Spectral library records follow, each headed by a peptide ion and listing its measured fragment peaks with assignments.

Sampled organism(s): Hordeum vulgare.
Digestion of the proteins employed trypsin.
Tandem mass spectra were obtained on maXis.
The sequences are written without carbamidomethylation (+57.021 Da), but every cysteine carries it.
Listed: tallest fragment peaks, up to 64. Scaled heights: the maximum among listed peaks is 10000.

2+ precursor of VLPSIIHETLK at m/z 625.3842
260.199: 1121 = y2
261.162: 927
267.110: 1206
268.126: 945
276.145: 1067
280.167: 3660 = internal-LPS-H2O
292.171: 1140
298.178: 5005 = internal-LPS
311.215: 812
313.100: 867
324.153: 1127
328.182: 1558
332.143: 1018
343.170: 1152
361.247: 3279 = y3
362.166: 1176
370.160: 885
374.180: 1964
378.234: 1049
380.200: 1697
383.269: 2654
399.196: 1049
408.188: 1097
408.234: 812
411.262: 3201 = internal-LPSI
414.236: 1073
463.230: 1243
473.246: 1261
475.761: 830
481.247: 1127
490.290: 4685 = y4
493.754: 867
494.258: 1169
499.252: 1164
508.739: 897
519.305: 3945 = y9++
520.247: 824
529.312: 964
538.303: 958
548.320: 1921 = internal-PSIIH
576.307: 1425
580.314: 1200
594.330: 1891
609.342: 1309 = y5-H2O
623.298: 842
627.349: 9062 = y5
629.407: 1012
636.312: 891
662.353: 1296
663.327: 867
677.369: 1431 = internal-PSIIHE
740.434: 10000 = y6
760.400: 885
776.428: 1327
778.414: 1812
778.450: 1582
848.477: 885
853.515: 3721 = y7
873.495: 1425
891.506: 1619
893.476: 1976
940.553: 3958 = y8
992.552: 1339
1037.604: 7681 = y9
Confidence in the match: confident, 99%

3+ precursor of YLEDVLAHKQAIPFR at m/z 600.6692
249.160: 1189 = a2
272.107: 855
277.157: 7778 = b2
314.131: 826
314.176: 851
322.186: 1313 = y2
327.689: 760
344.145: 1710 = internal-EDV
356.212: 807
358.171: 1597
363.177: 782
370.162: 1005
374.155: 851
399.224: 1171 = internal-DVLA
402.212: 1112 = y3-NH3
405.193: 1479
408.153: 826
419.242: 10000 = y3
419.289: 793
426.167: 771
426.213: 1042
429.235: 1042
436.233: 980
439.218: 873
449.222: 764
450.250: 786
457.230: 1409 = internal-LEDV
475.261: 848
492.262: 870
498.792: 1725 = y8++
521.229: 2173 = b4
532.247: 760
532.323: 2488 = y4
546.299: 778
560.328: 950
570.318: 1020
578.343: 844
579.301: 833
590.853: 1476 = y10++
592.305: 1108
593.378: 899
603.363: 3254 = y5
605.300: 1072
620.293: 851 = b5
640.385: 1597 = y11++
647.337: 1116
653.324: 877
658.381: 764
665.324: 1189
705.383: 1083
707.354: 932
707.360: 771
731.422: 5547 = y6
732.372: 833
762.423: 5513 = y13++
775.410: 1707
793.428: 2151
818.966: 1332 = y14++
820.420: 771
859.523: 3684 = y7
974.550: 1685
996.573: 958 = y8
1067.606: 910 = y9
1105.607: 855
Confidence in the match: confident, 99%

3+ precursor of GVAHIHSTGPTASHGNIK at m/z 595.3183
250.650: 939
308.134: 1209
308.172: 1074 = b6++
308.175: 995 = internal-VAH
320.175: 917
322.194: 1870
323.193: 1223
325.151: 896
328.182: 1892 = y6++
337.201: 3799 = a4
337.696: 974
351.689: 917 = b7++
356.072: 1017
356.228: 1323
365.196: 10000 = b4
370.201: 1102
374.243: 1331 = y3
394.224: 1209
395.180: 868
408.708: 903
421.215: 960
421.731: 1031
431.266: 6758 = y4
450.286: 3948 = a5
459.245: 1046
462.250: 1451
462.755: 2404 = y9++
478.282: 7275 = b5
482.255: 861 = y10-H2O++
487.251: 903
487.300: 1110
509.255: 1010
520.778: 1180
532.287: 953
556.326: 903
568.264: 889
568.325: 5762 = y5
574.333: 6792
576.795: 861 = y12-NH3++
587.349: 2375 = a6
601.316: 917
615.342: 5391 = b6
629.323: 1195
633.306: 875
653.833: 1373 = y13++
655.358: 8647 = y6
684.356: 1131
687.424: 1003
702.377: 2006 = b7
705.363: 875
721.333: 889
726.396: 7554 = y7
785.409: 1394 = b8-H2O
802.453: 1742
803.419: 1046 = b8
814.429: 925 = y16++
827.449: 2922 = y8
835.421: 925
842.455: 1174
860.445: 1827 = b9
924.503: 1437 = y9
981.520: 903 = y10
982.525: 1359
1169.600: 889 = y12
Confidence in the match: confident, 99%